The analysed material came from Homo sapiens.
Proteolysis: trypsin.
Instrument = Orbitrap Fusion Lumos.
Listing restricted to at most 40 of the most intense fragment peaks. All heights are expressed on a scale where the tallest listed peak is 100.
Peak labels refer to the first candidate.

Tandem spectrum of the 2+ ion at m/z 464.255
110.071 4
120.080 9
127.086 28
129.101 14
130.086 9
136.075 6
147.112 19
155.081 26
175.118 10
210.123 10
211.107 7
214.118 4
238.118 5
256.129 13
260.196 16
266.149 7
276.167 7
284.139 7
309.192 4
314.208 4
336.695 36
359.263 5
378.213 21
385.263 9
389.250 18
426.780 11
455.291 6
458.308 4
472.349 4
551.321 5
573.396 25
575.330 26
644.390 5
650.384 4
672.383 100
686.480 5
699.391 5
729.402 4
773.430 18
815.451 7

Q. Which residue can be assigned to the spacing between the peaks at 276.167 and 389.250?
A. The gap comes to 113.083. The residue that fits is leucine or isoleucine (L/I), residue mass 113.084.

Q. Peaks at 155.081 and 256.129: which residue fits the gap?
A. The residue mass of threonine (T) is 101.048, which matches the gap of 101.048.

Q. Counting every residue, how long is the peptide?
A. Its length is 8 residues.

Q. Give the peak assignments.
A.
127.086	a2
155.081	b2
175.118	y1
238.118	b3-H2O
256.129	b3
276.167	y2
284.139	int(PW)
336.695	y5(2+)
378.213	y6-H2O(2+)
389.250	y3
575.330	y4
672.383	y5
773.430	y6

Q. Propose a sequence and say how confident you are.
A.
1. GPTPWLTR, near certain, 99%

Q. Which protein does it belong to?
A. Retinol dehydrogenase 5 (RDH5, Q92781), residues 119 to 126.